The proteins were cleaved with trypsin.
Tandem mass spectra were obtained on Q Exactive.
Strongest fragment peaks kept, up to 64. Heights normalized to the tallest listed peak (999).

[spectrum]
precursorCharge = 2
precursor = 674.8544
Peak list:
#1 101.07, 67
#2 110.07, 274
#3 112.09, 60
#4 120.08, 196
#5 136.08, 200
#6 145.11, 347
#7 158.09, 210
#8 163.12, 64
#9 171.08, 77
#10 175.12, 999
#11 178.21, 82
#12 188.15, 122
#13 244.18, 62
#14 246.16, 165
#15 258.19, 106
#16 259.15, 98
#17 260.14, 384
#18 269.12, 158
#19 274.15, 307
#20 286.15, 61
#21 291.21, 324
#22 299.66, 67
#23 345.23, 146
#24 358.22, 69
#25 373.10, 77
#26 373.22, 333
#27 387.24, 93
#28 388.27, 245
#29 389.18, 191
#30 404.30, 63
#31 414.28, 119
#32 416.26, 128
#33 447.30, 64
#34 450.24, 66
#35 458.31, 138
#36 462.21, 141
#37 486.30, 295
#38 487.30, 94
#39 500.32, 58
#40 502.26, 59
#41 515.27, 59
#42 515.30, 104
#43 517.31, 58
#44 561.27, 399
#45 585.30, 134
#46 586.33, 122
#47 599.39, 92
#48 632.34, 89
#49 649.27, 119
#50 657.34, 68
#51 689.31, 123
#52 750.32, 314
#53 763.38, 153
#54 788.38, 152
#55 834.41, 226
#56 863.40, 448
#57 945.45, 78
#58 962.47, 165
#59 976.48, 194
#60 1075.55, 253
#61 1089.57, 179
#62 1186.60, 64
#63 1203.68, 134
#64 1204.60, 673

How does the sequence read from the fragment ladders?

The precursor at m/z 674.8544 with charge 2+ has a neutral mass of 1347.694 Da.

y ladder, starting at 19.018 for water plus a proton, read from the C-terminus:
y1 175.12: +156.10 = R
y3 416.26: +241.14 = possibly L/I + Q
y5 632.34: +216.08 = possibly D + T, or E + S
y6 763.38: +131.04 = M
y7 834.41: +71.03 = A
y8 962.47: +128.06 = Q
y9 1075.55: +113.08 = L/I
The last y ion falls 273.15 short of MH+, which corresponds to E with the terminal +144.10

Take a proton (1.007) as the start and read the b series from the N-terminus:
b1 274.15: +273.14 = E with the terminal +144.10
b2 387.24: +113.09 = L/I
b4 586.33: +199.09 = possibly A + Q

That gives (itraq4)-ELQAM{216.08}{241.14}R; these steps do not settle the rest. L stands for leucine or isoleucine, which have the same mass.

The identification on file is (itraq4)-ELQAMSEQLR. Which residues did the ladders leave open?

216.08: SE, 216.075 by calculation
241.14: QL, 241.143 by calculation
Peptide mass: 1347.694 Da (calculated).

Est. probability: 98%
Ion assignments: immonium Q 101.07 | immonium R-NH3 112.09 | cleaved tag 145.11 | y1-NH3 158.09 | y1 175.12 | a1 246.16 | b1 274.15 | b2 387.24 | y3 416.26 | a3 487.30 | b4 586.33 | y5 632.34 | y6 763.38 | y7 834.41 | y8-NH3 945.45 | y8 962.47 | y9 1075.55